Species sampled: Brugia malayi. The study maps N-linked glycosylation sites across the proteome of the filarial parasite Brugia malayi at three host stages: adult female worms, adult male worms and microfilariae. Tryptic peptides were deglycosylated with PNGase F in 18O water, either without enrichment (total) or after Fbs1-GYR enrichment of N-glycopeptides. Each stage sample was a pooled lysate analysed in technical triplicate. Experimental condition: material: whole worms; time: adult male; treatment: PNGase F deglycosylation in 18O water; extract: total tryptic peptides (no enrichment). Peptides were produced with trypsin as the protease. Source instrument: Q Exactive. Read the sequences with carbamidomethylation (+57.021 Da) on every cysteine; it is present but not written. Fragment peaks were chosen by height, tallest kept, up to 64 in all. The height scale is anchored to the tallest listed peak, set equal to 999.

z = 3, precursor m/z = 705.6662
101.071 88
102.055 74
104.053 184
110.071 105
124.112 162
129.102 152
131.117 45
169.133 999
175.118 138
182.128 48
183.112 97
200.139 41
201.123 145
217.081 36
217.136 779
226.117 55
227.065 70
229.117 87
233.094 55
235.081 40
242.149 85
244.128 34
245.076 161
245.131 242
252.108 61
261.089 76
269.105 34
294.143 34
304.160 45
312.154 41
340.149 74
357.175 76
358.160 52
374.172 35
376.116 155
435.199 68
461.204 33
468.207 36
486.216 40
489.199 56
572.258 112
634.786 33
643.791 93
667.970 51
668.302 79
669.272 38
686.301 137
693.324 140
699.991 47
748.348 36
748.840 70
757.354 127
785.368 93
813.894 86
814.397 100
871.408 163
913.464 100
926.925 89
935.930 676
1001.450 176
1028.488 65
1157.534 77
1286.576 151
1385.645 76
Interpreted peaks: 175.12: y1 +R, 304.16: y2 +E, 435.20: y3 +M, 572.26: y4 +H, 686.30: y5 +N, 785.37: y6 +V, 913.46: y7 +K, 1028.49: y8 +D, 1157.53: y9 +E, 1286.58: y10 +E, 643.79: y10^2, 1385.65: y11 +V, 693.32: y11^2, 757.35: y12^2 +Q, 813.89: y13^2 +L, 871.41: y14^2 +D, 935.93: y15^2 +E, 1001.45: y16^2 +M, 667.97: y16^3, 245.13: b2 +LM, 374.17: b3 +E, 489.20: b4 +D, 669.27: y5-NH3, 634.79: y10-H2O^2, 748.35: y12-H2O^2, 748.84: y12-NH3^2, 926.93: y15-H2O^2, 217.14: a2, 461.20: a4, 699.99: precursor-NH3^3, 201.12: int DL-CO, 217.08: int ED-CO, 227.07: int ED-H2O, 229.12: int DL, 233.09: int ME-CO, 242.15: int LQ, 244.13: int DK, 245.08: int ED, 252.11: int NH, 261.09: int ME, 269.11: int HM, 340.15: int EDL-H2O, 357.18: int DLQ, 358.16: int EDL, 376.12: int MED, 486.22: int EDLQ, 101.07: immonium Q, 102.06: immonium E, 104.05: immonium M, 110.07: immonium H, 668.30: y16^3 M+1, 814.40: y13^2 M+1
Peptide candidates: {"LMEDLQVEEDKVNHMER": "99%"}
Molecular formula: C87H143N25O32S2
Error: -0.2 ppm
Matched intensity: 77%
Cleavages seen: 16 of 16
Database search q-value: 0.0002
From protein: BMA-MYO-3 (Bma-myo-3, A0A1P6BIP7)
Precursor neutral mass: 2113.977 Da
Stretches of unproven order: none